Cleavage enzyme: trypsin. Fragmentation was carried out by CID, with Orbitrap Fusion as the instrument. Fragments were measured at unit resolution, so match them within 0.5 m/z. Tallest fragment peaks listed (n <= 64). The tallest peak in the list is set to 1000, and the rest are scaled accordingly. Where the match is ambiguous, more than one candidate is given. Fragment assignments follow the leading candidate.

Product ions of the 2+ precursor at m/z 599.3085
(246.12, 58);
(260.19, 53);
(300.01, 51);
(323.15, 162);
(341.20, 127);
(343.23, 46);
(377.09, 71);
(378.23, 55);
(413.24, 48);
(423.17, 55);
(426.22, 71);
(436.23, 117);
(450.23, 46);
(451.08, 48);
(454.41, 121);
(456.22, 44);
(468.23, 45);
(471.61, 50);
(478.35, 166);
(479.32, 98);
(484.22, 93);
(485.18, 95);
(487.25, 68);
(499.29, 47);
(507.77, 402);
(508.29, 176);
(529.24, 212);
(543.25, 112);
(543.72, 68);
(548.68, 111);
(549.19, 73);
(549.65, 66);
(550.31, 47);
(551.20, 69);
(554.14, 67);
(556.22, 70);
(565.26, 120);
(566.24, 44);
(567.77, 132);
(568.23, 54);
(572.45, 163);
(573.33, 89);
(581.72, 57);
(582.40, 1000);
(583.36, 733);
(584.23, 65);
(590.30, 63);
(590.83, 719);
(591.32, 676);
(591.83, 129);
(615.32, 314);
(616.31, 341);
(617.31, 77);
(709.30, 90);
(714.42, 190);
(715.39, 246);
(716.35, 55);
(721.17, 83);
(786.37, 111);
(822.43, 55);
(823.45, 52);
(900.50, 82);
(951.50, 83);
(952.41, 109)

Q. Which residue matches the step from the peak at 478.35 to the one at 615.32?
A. Subtraction gives 136.97, which matches the residue mass of histidine (H) (137.06).

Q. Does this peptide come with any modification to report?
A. No, nothing to report.

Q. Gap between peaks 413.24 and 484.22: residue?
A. gap=70.98; residue=alanine (A); residue mass=71.04

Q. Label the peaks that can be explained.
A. 377.09 y3+ | 413.24 b4+ | 450.23 y8++ | 478.35 y4+ | 484.22 b5+ | 565.26 b6-H2O+ | 615.32 y5+ | 714.42 y6+

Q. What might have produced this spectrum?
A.
  LANNAVHTAMR - very high, 99%

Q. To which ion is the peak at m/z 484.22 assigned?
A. What appears at m/z 484.22 is b5+, namely the first 5 residues (LANNA), charge 1+.